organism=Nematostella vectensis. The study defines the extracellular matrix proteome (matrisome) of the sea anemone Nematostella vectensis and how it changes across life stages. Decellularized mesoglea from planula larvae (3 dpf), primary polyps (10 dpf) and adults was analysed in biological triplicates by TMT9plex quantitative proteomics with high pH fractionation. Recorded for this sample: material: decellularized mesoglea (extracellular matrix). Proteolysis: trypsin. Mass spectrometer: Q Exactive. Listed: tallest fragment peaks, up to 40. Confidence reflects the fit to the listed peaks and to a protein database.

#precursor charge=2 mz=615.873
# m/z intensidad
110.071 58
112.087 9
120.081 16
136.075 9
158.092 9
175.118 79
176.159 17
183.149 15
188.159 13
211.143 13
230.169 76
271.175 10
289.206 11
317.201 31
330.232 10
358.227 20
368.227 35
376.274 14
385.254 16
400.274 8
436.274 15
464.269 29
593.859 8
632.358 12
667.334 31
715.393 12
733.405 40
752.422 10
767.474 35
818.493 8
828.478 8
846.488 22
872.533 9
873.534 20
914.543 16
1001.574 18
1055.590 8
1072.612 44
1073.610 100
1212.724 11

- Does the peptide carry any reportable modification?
  Yes, it bears a TMT 6/10/11-plex tag on the N-terminus.

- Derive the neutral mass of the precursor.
  The neutral mass is 1229.731 Da, from (m/z − 1.00728) × 2.

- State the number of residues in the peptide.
  The peptide has 9 residues.

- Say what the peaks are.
  y1 +R	175.118
y3 +PL	385.254
y7	767.474
y8 +F	914.543
b1 +[+229.1629]-S	317.201
b2 +F	464.269
b4 +PA	632.358
b5 +T	733.405
b6 +I	846.488
y1-NH3	158.092
y2-NH3	271.175
y3-NH3	368.227
b5-H2O	715.393
b6-H2O	828.478
a1	289.206
a2	436.274
a6	818.493
IP-CO internal	183.149
IP internal	211.143
imm. R-NH3	112.087
imm. F	120.081
tag ion	230.169

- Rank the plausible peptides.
  [+229.1629]-SFPATIPLR, near certain, 99%